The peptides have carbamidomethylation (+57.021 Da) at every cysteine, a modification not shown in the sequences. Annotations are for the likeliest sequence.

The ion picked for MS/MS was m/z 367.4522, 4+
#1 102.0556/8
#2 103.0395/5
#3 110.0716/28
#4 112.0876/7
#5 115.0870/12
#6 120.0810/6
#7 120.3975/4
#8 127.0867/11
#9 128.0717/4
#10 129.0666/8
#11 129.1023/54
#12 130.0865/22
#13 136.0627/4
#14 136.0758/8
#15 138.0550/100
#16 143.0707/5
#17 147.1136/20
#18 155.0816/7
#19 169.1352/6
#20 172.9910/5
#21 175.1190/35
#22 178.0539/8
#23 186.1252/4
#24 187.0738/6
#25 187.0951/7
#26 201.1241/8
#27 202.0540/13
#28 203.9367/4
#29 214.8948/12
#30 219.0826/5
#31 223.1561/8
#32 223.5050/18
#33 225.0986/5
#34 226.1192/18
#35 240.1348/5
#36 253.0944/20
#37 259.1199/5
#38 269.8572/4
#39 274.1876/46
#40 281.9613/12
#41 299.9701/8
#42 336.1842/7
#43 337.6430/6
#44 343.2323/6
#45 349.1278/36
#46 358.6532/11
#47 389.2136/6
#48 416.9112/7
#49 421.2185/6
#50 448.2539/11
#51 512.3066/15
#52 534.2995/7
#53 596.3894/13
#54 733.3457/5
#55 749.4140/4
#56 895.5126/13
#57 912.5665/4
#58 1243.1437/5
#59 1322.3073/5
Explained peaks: 112.0876 (imm(R-NH3)); 129.1023 (y1-H2O); 130.0865 (y1-NH3); 147.1136 (y1); 155.0816 (b2-CH4SO); 219.0826 (b2); 343.2323 (y3); 416.9112 (y12+++); 448.2539 (y9++); 512.3066 (y10++); 596.3894 (y5); 895.5126 (y9)
Putative IDs:
* AM(ox)PQKGGNAPRPVK (90%)
Chemical formula: C62H107N21O18S
Monoisotopic mass: 1465.7824 Da
Precursor mass error: -1.8 ppm
Intensity explained: 24%
Bonds covered: 6 of 13
Protein match: RNA annealing protein YRA1 (YRA1, Q12159)
Residues the ladder does not order: A1-M2, P3-Q4, G6-A9, P10-R11, P12-V13

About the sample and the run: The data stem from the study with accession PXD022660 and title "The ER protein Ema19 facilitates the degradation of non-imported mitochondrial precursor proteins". Species listed for the study: Chlamydomonas reinhardtii and Saccharomyces cerevisiae. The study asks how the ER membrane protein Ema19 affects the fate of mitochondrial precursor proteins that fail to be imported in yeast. Recorded for this sample: material: cell lysate; medium: full medium with 2% glucose; extract: GFP-Trap co-immunoprecipitation, on-bead tryptic digest. The proteins had been digested by trypsin. The spectra were recorded on Q Exactive HF. These are deconvoluted peaks, so an ion of higher charge, the precursor included, can appear at its 1+ m/z.